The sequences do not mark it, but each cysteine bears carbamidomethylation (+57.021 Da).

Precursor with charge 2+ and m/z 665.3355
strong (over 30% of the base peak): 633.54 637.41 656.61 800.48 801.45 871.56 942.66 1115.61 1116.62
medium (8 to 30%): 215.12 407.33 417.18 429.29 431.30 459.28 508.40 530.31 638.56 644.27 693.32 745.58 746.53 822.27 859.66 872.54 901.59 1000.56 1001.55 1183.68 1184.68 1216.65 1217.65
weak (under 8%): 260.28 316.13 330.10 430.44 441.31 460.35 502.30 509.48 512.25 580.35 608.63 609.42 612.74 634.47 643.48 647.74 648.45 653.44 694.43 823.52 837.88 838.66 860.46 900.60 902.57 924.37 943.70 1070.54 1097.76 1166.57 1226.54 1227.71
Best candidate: ITDEAYETFLK 99%
Molecular formula: C61H92N12O21 | Theoretical neutral mass: 1328.6500 Da | Backbone bonds with an ion: 10 of 10 | Protein: 5-methyltetrahydropteroyltriglutamate--homocysteine methyltransferase (metE, A6QE38) | Position in protein: 441-451 | Protein's organism: Staphylococcus aureus
What each peak is: 1115.61 [y9], 800.48 [y6], 656.61 [parent-H2O^2], 1116.62 [y9+i], 871.56 [y7], 801.45 [y6+i], 637.41 [y5], 1000.56 [y8], 872.54 [y7+i], 508.40 [y4], 530.31 [b5], 1216.65 [y10], 459.28 [b4], 638.56 [y5+i], 215.12 [b2], 407.33 [y3], 1001.55 [y8+i], 1183.68 [b10], 693.32 [b6], 822.27 [b7], 1184.68 [b10+i], 431.30 [a4], 502.30 [a5], 330.10 [b3], 1070.54 [b9], 512.25 [b5-H2O], 260.28 [y2], 1166.57 [b10-NH3], 694.43 [b6+i], 441.31 [b4-H2O], 509.48 [y4+i], 460.35 [b4+i]

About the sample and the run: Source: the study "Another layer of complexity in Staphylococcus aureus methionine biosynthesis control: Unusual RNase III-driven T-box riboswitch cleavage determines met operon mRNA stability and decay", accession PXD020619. Sample organism: Staphylococcus aureus subsp. aureus str. Newman. Sample conditions: strain: Newman; material: cells; medium: chemically defined medium without methionine; treatment: methionine addition after methionine deprivation; dose: 10 mM methionine; time: 60 min after methionine addition; method: Orbitrap Elite, label-free. The protease used was trypsin. Fragmentation by CID. Fragment tolerance: 0.5 m/z.